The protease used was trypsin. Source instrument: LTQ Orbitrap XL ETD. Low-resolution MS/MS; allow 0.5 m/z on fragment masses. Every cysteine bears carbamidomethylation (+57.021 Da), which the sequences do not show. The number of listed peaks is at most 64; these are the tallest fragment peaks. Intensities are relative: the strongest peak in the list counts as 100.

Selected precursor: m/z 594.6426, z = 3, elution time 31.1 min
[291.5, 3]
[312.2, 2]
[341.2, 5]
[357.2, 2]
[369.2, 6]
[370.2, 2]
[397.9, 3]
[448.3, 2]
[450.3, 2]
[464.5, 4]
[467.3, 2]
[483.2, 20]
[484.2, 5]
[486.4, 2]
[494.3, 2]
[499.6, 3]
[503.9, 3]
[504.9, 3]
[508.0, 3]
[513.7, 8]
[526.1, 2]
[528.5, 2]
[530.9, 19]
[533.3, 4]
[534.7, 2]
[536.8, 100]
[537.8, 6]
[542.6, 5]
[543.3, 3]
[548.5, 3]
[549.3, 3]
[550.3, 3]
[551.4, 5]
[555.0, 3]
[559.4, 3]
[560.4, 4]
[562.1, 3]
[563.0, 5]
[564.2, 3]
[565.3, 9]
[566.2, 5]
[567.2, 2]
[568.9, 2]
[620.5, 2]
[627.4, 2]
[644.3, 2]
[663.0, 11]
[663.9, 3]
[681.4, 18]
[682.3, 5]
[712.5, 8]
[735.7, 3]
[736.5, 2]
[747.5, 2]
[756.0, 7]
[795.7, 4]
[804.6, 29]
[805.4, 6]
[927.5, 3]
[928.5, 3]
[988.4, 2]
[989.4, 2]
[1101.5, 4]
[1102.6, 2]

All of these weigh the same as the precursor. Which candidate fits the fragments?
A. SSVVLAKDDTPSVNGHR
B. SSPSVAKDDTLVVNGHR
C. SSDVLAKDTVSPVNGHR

Selected: B, SSPSVAKDDTLVVNGHR. Matched ions (b and y): 8 for A, 19 for B and 7 for C.

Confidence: 99%
Identified fragments: y2 312.2, y3 369.2, y3 13C 370.2, y8^2 448.3, y4 483.2, y4 13C 484.2, y15^3 or b16^3 536.8, b11^2 551.4, y5-17 565.3, y11^2 627.4, y12^2 663.0, y6 681.4, y6 13C 682.3, y13^2 712.5, y14^2 756.0, y15^2 or b16^2 804.6, b10 988.4, b11 1101.5, b11 13C 1102.6